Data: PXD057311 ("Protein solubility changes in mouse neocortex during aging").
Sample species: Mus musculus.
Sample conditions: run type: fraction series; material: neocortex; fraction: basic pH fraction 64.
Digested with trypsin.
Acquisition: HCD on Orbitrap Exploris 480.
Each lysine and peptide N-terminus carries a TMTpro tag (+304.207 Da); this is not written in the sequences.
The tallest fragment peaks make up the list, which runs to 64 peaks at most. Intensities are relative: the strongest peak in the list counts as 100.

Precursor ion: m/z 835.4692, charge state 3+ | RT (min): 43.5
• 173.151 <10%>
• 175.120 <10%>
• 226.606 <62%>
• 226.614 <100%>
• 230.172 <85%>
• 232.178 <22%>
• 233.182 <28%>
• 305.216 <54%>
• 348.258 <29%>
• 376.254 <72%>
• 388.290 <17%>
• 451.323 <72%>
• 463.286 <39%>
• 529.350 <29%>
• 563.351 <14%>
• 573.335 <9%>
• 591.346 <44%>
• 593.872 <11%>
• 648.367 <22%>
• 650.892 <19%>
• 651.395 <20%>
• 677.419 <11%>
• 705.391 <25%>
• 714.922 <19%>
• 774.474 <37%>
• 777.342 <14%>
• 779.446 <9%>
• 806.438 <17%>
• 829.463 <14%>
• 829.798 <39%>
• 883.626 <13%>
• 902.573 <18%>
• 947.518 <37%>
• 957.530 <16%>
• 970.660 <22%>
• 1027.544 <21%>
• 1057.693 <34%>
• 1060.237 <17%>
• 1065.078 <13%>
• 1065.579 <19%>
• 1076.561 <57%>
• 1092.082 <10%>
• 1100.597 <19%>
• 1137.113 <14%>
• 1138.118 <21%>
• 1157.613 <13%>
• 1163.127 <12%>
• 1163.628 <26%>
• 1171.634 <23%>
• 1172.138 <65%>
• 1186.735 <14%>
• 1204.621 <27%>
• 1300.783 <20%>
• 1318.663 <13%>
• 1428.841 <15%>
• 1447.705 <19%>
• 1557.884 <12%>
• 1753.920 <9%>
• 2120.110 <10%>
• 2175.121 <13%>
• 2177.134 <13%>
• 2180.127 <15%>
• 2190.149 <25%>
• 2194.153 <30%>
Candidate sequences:
1. ASQGGELEQNESSKK 0.99
Formula: C87[13C]21H181N23[15N]6O37
Theoretical neutral mass: 2503.3700 Da
Precursor error: +6.3 ppm
Cleavages seen: 13 of 14
Protein's organism: Mus musculus
Order not fixed by the main ion series: E6-L7
Fragment annotation: 451.323 is y1 | 376.254 is b1 | 1076.561 is b8 | 305.216 is cleaved tag | 591.346 is b3 | 463.286 is b2 | 829.798 is p-NH3^3 | 947.518 is b7 | 1057.693 is y4 | 348.258 is a1 | 529.350 is y4^2 | 1204.621 is b9 | 705.391 is b5 | 970.660 is y3 | 648.367 is b4 | 1027.544 is b14^2 | 651.395 is y6^2+i | 1300.783 is y6 | 714.922 is y7^2 | 650.892 is y6^2 | 1447.705 is b11 | 1065.579 is y14^2+i | 957.530 is y12^2 | 1428.841 is y7 | 563.351 is a3 | 829.463 is p-H2O^3 | 1186.735 is y5 | 1065.078 is y14^2 | 883.626 is y2 | 1318.663 is b10 | 1557.884 is y8 | 593.872 is y5^2 | 779.446 is y8^2 | 573.335 is b3-H2O